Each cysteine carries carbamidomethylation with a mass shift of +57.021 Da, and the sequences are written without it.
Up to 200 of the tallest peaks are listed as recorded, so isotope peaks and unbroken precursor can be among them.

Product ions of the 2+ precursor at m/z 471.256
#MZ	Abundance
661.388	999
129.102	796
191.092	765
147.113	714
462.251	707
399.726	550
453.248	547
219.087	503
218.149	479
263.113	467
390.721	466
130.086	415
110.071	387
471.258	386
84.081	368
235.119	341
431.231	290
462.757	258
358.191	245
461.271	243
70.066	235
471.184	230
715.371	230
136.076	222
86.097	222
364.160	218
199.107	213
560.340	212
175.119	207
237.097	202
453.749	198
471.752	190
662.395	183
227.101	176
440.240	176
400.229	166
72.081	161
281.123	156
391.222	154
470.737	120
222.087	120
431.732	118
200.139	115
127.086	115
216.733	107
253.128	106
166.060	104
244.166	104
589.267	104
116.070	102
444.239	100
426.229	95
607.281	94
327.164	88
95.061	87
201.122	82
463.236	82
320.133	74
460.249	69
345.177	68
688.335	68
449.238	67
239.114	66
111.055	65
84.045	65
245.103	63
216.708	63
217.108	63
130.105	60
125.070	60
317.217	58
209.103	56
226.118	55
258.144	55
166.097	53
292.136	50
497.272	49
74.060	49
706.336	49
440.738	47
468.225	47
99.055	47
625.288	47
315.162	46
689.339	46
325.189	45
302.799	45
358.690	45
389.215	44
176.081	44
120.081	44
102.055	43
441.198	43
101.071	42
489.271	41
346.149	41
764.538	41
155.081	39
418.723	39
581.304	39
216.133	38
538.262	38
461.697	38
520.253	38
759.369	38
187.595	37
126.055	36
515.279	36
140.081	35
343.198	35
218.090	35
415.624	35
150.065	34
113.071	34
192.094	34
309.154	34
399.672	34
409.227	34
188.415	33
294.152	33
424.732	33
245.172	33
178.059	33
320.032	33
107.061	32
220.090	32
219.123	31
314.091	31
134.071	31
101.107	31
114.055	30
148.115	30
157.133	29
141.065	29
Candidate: [Acetyl]-THTVGSVAK, probability 0.90
Mods: acetylation on the N-terminus
Calculated mass: 940.4978 Da
Explained intensity: 51%
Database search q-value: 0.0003
Protein: Villin-1 (Vil1, Q62468)
Location: 361-369
Organism: Mus musculus
Interpreted peaks: 147.113 y1, 218.149 y2, 317.217 y3, 461.271 y5, 560.340 y6, 661.388 y7, 399.726 y8²⁺, 281.123 b2, 538.262 b5, 625.288 b6, 129.102 y1-H2O, 130.086 y1-NH3, 200.139 y2-H2O, 201.122 y2-NH3, 390.721 y8-H2O²⁺, 263.113 b2-H2O, 364.160 b3-H2O, 520.253 b5-H2O, 607.281 b6-H2O, 116.070 a1, 253.128 a2, 462.251 prec-H2O²⁺, 471.258 prec²⁺, 239.114 internal HT, 258.144 internal TVG, 343.198 internal VGSV, 345.177 internal TVGS, 72.081 imm(V), 74.060 imm(T), 84.081 imm(K-NH3), 101.107 imm(K), 110.071 imm(H), 130.105 y1-H2O iso1, 148.115 y1 iso1, 391.222 y8-H2O²⁺ iso1, 400.229 y8²⁺ iso1, 462.757 prec-H2O²⁺ iso1, 662.395 y7 iso1

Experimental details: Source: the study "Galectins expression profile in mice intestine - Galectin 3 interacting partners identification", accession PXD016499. The material is from Mus musculus. Experimental condition: strain: C57BL/6; material: jejunum enterocytes. The enzyme used for digestion was trypsin. The experiment used HCD for fragmentation.